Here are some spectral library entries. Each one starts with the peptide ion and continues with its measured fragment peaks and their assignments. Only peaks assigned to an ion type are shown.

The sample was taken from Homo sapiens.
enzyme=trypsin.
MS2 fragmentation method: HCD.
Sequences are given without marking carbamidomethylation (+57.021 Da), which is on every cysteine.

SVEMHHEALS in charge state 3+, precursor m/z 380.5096
102.055 20 imm E
106.050 48 y1
110.072 29 imm H
159.113 100 a2
169.096 8 b2-H2O
187.108 21 b2
201.123 9 y2-H2O
275.123 9 HH internal
316.149 4 b3
320.134 8 HEA-H2O internal
338.145 7 HEA internal
361.157 5 b6^2+
425.679 22 b7^2+
452.194 4 b8-H2O^2+
461.198 21 b8^2+
535.204 9 EMHH internal
584.250 4 b5
721.307 9 b6
850.350 8 b7
921.386 8 b8
Estimated confidence: 99%

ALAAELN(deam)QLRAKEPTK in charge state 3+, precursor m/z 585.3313
101.071 3 imm Q
102.055 11 imm E
115.087 8 AA-CO internal
129.102 27 y1-H2O
130.086 8 y1-NH3
143.081 13 AA internal
147.113 15 y1
157.133 99 a2
185.128 69 b2
201.087 5 AE internal
229.118 3 y4-NH3^2+
240.134 3 KE-H2O internal
248.160 4 y2
256.165 24 b3
258.144 3 KE internal
272.124 11 AAE internal
327.203 6 b4
345.213 29 y3
385.207 4 LAAE internal
456.245 6 b5
474.255 4 y4
526.818 7 y9-H2O^2+
535.819 38 y9^2+
593.333 29 y10^2+
640.872 3 b12^2+
641.361 4 y11-NH3^2+
649.875 32 y11^2+
705.394 6 b13^2+
714.396 34 y12^2+
740.911 6 y13-H2O^2+
741.405 7 y13-NH3^2+
749.914 44 y13^2+
776.426 11 y14-H2O^2+
785.432 100 y14^2+
1070.624 3 y9
1185.647 6 y10
Estimated confidence: 99%

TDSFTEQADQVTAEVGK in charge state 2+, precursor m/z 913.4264
120.081 37 imm F
204.134 81 y2
217.081 55 b2
228.134 42 QV internal
286.103 64 b3-H2O
303.202 34 y3
304.113 50 b3
432.244 66 y4
604.330 94 y6
703.397 38 y7
946.477 75 y9
1017.512 100 y10
1375.665 78 y13
Estimated confidence: 99%

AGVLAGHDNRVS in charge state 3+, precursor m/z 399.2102
101.071 30 a2
110.071 100 imm H
112.087 14 imm R-NH3
129.066 27 b2
187.108 22 y2-H2O
228.134 15 b3
364.177 66 y6^2+
392.687 43 y7^2+
428.205 69 y8^2+
475.261 47 y4
484.747 62 y9^2+
590.288 37 y5
727.346 18 y6
784.363 71 y7
855.404 56 y8
Estimated confidence: 99%

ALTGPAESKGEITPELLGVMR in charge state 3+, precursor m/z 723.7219
102.055 4 imm E
104.053 4 imm M
155.081 4 GP internal
157.133 52 a2
169.097 4 PA internal
175.119 7 y1
185.128 30 b2
199.107 10 TP internal
227.102 20 PE internal
286.175 9 b3
298.140 6 PAE internal
306.159 4 y2
325.186 9 b4-H2O
327.165 4 TGPA internal
340.185 10 PEL internal
343.197 4 b4
405.228 3 y3
457.759 37 y8^2+
462.248 34 y4
508.282 7 y9^2+
513.267 6 PAESK internal
575.332 22 y5
688.416 25 y6
765.419 4 y14^2+
817.459 13 y7
913.986 17 y17^2+
914.511 100 y8
942.495 19 y18^2+
993.020 24 y19^2+
1015.558 20 y9
1023.508 4 b11-H2O
1041.518 9 b11
1128.643 7 y10
1129.647 9 y10 13C
1154.603 5 b12
1255.646 6 b13
1314.708 20 y12
Estimated confidence: 99%

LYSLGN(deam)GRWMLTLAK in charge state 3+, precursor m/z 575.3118
129.102 31 y1-H2O
130.086 17 y1-NH3
136.076 100 imm Y
147.113 27 y1
187.144 2 LT-CO internal
200.139 6 y2-H2O
201.123 8 y2-NH3
215.139 3 LT internal
218.150 29 y2
223.108 3 YS-CO internal
249.159 80 a2
251.102 3 YS internal
258.144 4 SLG internal
277.154 19 b2
331.233 9 y3
346.176 7 b3-H2O
364.186 7 b3
432.281 8 y4
538.307 23 y9^2+
545.366 3 y5
624.331 18 y11^2+
676.406 2 y6
680.872 15 y12^2+
715.382 4 y13-H2O^2+
724.389 77 y13^2+
796.916 7 y14-H2O^2+
805.921 20 y14^2+
862.484 2 y7
1030.511 4 b9-H2O
1075.608 2 y9
1230.627 11 y11-NH3
1247.654 5 y11
Estimated confidence: 98%